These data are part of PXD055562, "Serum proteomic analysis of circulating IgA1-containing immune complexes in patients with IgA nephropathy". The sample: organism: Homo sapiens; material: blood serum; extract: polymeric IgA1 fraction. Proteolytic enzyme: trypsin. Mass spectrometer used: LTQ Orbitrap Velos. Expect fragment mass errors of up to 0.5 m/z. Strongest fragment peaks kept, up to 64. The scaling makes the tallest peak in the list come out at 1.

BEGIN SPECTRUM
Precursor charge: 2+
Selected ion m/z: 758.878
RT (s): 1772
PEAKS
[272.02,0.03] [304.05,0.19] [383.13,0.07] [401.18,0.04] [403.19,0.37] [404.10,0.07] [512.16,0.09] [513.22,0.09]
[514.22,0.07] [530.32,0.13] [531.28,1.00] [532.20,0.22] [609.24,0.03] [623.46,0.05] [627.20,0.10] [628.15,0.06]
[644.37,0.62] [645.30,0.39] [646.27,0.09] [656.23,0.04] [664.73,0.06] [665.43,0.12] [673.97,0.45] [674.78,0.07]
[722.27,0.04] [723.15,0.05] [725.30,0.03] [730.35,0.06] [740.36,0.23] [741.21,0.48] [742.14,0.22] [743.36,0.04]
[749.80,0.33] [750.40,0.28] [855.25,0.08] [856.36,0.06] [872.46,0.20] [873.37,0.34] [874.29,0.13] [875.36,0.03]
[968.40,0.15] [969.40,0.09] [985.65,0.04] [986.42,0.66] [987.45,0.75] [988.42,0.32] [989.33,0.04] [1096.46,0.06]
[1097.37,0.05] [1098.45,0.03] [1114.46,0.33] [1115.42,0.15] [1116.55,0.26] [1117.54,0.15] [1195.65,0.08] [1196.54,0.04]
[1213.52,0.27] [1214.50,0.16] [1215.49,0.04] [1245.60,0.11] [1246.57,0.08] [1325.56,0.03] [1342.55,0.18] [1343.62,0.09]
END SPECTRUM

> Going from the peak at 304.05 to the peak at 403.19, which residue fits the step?
Observed difference: 99.14. Matching residue: valine (V). Residue mass: 99.07.

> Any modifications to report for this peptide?
Modifications to report: none.

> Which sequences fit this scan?
1) GLTEEDLDIQVER [99%]

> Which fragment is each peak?
y2 (304.05), y3 (403.19), y4 (531.28), y5 (644.37), y7 (872.46), y8 (987.45), y9 (1116.55), y10 (1245.60), y10²⁺ (623.46), y11²⁺ (673.97), b3 (272.02), b4 (401.18), b5 (530.32), b8 (873.37), b9 (986.42), b10 (1114.46), b11 (1213.52), b12 (1342.55), b4-H2O (383.13), b5-H2O (512.16), b6-H2O (627.20), b7-H2O (740.36), b8-H2O (855.25), b9-H2O (968.40), b10-H2O (1096.46), b11-H2O (1195.65), b12-NH3 (1325.56), y4-H2O or b5-NH3 (513.22), precursor-H2O²⁺ (749.80), y3+i (404.10), y4+i (532.20), b8+i (874.29), b9-H2O+i (969.40), y8+i (988.42), b10+i (1115.42), y9+i (1117.54), b11+i (1214.50), y10+i (1246.57), b12+i (1343.62)

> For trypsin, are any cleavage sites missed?
No.

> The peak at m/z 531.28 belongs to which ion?
m/z 531.28 is assigned as y4, that is, the last 4 residues (QVER), charge 1+.

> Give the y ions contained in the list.
y2, y3, y4, y5, y7, y8, y9, y10 and y11.